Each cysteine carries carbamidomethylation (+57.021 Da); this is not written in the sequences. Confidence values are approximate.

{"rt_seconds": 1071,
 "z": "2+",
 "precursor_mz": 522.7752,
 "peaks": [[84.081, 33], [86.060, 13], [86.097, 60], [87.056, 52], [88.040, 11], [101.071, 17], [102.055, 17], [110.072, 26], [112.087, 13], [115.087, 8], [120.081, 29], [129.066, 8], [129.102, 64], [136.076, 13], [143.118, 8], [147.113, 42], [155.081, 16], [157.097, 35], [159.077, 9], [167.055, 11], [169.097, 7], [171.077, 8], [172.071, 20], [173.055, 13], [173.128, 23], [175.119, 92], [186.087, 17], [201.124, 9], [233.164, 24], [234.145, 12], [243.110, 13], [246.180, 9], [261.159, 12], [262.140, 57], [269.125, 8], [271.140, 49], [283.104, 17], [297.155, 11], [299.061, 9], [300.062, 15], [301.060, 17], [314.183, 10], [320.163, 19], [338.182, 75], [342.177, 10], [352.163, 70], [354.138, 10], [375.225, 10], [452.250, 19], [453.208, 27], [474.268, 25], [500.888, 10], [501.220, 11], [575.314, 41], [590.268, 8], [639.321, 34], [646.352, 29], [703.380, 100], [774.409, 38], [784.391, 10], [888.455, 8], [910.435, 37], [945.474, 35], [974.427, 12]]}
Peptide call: VGNAGATGLER
P(correct): 99%
Competing matches: none
PTMs: none
Precursor error: -0.1 ppm
Intensity explained: 39%
Termini: one end was not made by the enzyme
Peak assignments:
* 86.10 = imm. L/I
* 87.06 = imm. N
* 102.06 = imm. E
* 112.09 = imm. R-NH3
* 129.10 = a2
* 157.10 = b2
* 175.12 = y1
* 243.11 = int GNA
* 271.14 = b3
* 314.18 = a4
* 342.18 = b4
* 453.21 = b6-NH3
* 474.27 = y4
* 575.31 = y5
* 646.35 = y6
* 774.41 = y8
* 888.46 = y9
* 945.47 = y10

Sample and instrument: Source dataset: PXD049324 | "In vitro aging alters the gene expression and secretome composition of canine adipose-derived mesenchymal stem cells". The sample was sourced from Canis lupus familiaris. Sample details: strain: adipose-derived mesenchymal stem cells; material: secretome (conditioned culture medium); health: healthy donor; medium: serum-free DMEM low glucose, 48 h; extract: TCA/deoxycholate protein precipitation, trypsin digest. The digest was prepared with trypsin. The experiment used Q Exactive Plus as its mass spectrometer.